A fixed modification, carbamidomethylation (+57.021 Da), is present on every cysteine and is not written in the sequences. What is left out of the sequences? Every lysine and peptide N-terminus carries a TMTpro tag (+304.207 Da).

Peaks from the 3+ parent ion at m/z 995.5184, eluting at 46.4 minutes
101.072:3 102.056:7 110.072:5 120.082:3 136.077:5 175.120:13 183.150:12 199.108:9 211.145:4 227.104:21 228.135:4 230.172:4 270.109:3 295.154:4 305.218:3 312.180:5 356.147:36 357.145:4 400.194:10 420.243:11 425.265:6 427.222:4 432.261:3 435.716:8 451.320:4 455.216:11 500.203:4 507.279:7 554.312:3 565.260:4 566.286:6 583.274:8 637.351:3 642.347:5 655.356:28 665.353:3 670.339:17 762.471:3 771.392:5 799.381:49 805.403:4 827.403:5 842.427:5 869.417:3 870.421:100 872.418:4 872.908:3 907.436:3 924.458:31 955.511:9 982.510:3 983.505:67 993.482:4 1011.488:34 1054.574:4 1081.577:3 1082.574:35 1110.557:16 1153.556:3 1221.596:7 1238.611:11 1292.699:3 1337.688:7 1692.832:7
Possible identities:
1. DSYEALVPLPEEVQVSPGDTEIHR - 0.99
Modifications: only the fixed ones
Error: +7.8 ppm
Share of listed intensity explained: 90%
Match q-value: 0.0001
From protein: Rap guanine nucleotide exchange factor-like 1 (Rapgefl1, Q68EF8)
Identified fragments:
b5	870.421
b6	983.505
b4	799.381
internal-PEE	356.147
b7	1082.574
y9	1011.488
y8	924.458
y5	655.356
internal-PE	227.104
b3	670.339
y10	1110.557
y1	175.120
internal-PL-CO	183.150
y11	1238.611
internal-PEEV	455.216
b1	420.243
a6	955.511
internal-PE-CO	199.108
internal-PEEVQ	583.274
y12	1337.688
immonium E	102.056
b2	507.279
y15	1692.832
y11-NH3	1221.596
internal-PLPEE	566.286
y3	425.265
a5	842.427
a3	642.347
immonium Y	136.077
y2	312.180
immonium H	110.072
a4	771.392
y7	827.403
internal-PGDTE	500.203
a7	1054.574
y9-H2O	993.482
internal-PL	211.145
internal-VQ	228.135
y2-NH3	295.154
immonium Q	101.072
y5-H2O	637.351
b9	1292.699
cleaved tag	305.218
internal-PGD	270.109
y8-NH3	907.436
y4	554.312
internal-PLPEEV	665.353

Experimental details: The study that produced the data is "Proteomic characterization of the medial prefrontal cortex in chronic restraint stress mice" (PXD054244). Sample species: Mus musculus. Proteins were subjected to digestion with trypsin. The instrument in this experiment was Orbitrap Fusion Lumos.